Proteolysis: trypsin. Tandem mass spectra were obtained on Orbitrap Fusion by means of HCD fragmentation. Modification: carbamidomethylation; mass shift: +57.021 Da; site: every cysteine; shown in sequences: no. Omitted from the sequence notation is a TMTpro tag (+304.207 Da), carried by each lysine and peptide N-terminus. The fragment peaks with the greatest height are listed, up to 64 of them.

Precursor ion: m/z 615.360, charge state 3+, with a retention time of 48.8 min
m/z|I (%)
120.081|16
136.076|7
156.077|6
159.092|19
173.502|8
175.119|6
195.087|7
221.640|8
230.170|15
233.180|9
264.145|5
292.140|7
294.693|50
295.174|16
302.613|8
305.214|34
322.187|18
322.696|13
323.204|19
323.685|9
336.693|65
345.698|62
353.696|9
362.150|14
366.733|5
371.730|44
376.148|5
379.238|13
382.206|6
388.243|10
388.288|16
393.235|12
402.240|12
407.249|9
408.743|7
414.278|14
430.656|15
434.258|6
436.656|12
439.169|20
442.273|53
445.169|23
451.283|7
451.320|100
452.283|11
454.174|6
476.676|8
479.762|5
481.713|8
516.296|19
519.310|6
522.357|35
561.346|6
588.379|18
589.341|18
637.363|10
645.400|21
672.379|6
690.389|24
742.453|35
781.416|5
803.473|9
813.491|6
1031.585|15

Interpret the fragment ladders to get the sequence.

In neutral form, the 3+ precursor at m/z 615.360 has a mass of 1843.058 Da.

Reading the y ions from the C-terminus, with water plus a proton (19.018) as the start:
y1 451.320: +432.302 = K(+304.21)
y2 588.379: +137.059 = H
y3 645.400: +57.021 = G
y4 742.453: +97.053 = P
y5 813.491: +71.038 = A
Spacing between the final y ion and MH+: 1030.57 = an unresolved gap

b ions: N-terminus first, starting mass one proton (1.007):
b1 442.273: +441.266 = H with the terminal +304.21
b2 589.341: +147.068 = F
b3 690.389: +101.048 = T
b4 803.473: +113.084 = L/I
b6 1031.585: +228.112 = possibly D + L/I, or E + V, or M + P (order not shown)

Together the steps give HFTL[228.112]APGHK, with each open stretch written as its mass. L = Leu or Ile.

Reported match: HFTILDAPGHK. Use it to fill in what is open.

- LD: calculated 228.111, observed 228.112
Total: 1843.060 Da calculated, 1843.058 Da from the precursor.

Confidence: confident
Peak annotations:
imm(F) 120.081
GH internal 195.087
b_1 2+ 221.640
PGH internal 292.140
y_2 2+ 294.693
b_2 2+ 295.174
whole tag 305.214
y_3 2+ 323.204
b_3-H2O 2+ 336.693
b_3 2+ 345.698
y_4 2+ 371.730
b_4-H2O 2+ 393.235
b_4 2+ 402.240
y_5 2+ 407.249
a_1 414.278
b_1 442.273
y_1 451.320
b_6 2+ 516.296
a_2 561.346
y_2 588.379
b_2 589.341
y_3 645.400
b_3-H2O 672.379
b_3 690.389
y_4 742.453
b_4 803.473
y_5 813.491
b_6 1031.585